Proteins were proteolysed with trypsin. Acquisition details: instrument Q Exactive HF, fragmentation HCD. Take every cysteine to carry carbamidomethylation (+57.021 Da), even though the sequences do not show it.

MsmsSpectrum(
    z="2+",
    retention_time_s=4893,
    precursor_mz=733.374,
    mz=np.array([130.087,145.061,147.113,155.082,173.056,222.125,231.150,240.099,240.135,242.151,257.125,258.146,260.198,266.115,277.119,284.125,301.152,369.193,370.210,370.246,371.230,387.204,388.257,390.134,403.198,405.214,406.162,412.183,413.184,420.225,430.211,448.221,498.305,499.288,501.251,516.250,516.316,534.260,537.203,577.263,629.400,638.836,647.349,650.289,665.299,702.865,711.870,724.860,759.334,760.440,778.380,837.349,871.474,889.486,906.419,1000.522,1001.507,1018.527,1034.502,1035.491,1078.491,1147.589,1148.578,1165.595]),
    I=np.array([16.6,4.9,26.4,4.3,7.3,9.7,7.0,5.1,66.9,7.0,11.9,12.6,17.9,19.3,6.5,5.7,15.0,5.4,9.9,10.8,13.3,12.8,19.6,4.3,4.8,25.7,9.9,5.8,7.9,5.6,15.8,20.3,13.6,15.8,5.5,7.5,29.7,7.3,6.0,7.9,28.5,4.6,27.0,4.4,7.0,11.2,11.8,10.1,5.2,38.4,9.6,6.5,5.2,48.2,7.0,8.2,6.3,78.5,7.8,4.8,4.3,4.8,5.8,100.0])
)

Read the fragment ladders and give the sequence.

The precursor's neutral mass is 1464.733 Da, given m/z 733.374 and charge 2+.

Stepping through the y ions from the C-terminus, beginning from water plus a proton (19.018):
y1 147.113: +128.095 = K
y2 260.198: +113.085 = L/I
y3 388.257: +128.059 = Q
y4 516.316: +128.059 = Q
y5 629.400: +113.084 = L/I
y6 760.440: +131.040 = M
y7 889.486: +129.046 = E
y8 1018.527: +129.041 = E
y9 1165.595: +147.068 = F
Last y ion to whole peptide (MH+): 300.15 = residues left unassigned

b-ion series, N-terminus onward, starting at 1.007 (a proton):
b? 173.056: +172.049 = perhaps D + G (order unknown)
b? 301.152: +128.096 = K
b? 448.221: +147.069 = F
b? 577.263: +129.042 = E
b? 837.349: +260.086 = perhaps E + M (order unknown)
b? 1078.491: +241.142 = perhaps L/I + Q (order unknown)
Last b ion to MH+ minus water: 369.24 = residues left unassigned

Sequence with mass gaps: <172.049>KFEEMLQQLK. L = Leu or Ile.

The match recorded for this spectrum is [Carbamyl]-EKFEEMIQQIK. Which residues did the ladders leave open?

Gap 172.049 -> [Carbamyl]-E (172.048)
Total: 1464.728 Da calculated, 1464.733 Da from the precursor.

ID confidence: very likely, 90%
Annotated peaks: [(147.113, "y1"), (260.198, "y2"), (388.257, "y3"), (516.316, "y4"), (629.400, "y5"), (760.440, "y6"), (889.486, "y7"), (1018.527, "y8"), (1165.595, "y9"), (647.349, "y10++"), (173.056, "b1"), (301.152, "b2"), (448.221, "b3"), (577.263, "b4"), (837.349, "b6"), (1078.491, "b8"), (130.087, "y1-NH3"), (370.246, "y3-H2O"), (371.230, "y3-NH3"), (498.305, "y4-H2O"), (499.288, "y4-NH3"), (871.474, "y7-H2O"), (1000.522, "y8-H2O"), (1001.507, "y8-NH3"), (501.251, "y8-NH3++"), (1147.589, "y9-H2O"), (1148.578, "y9-NH3"), (638.836, "y10-NH3++"), (284.125, "b2-NH3"), (430.211, "b3-H2O"), (145.061, "a1"), (420.225, "a3"), (724.860, "parent-NH3++"), (242.151, "int. IQ"), (257.125, "int. QQ"), (277.119, "int. FE"), (370.210, "int. IQQ"), (387.204, "int. KFE-H2O"), (390.134, "int. EEM"), (405.214, "int. KFE"), (406.162, "int. FEE"), (534.260, "int. KFEE"), (537.203, "int. FEEM")]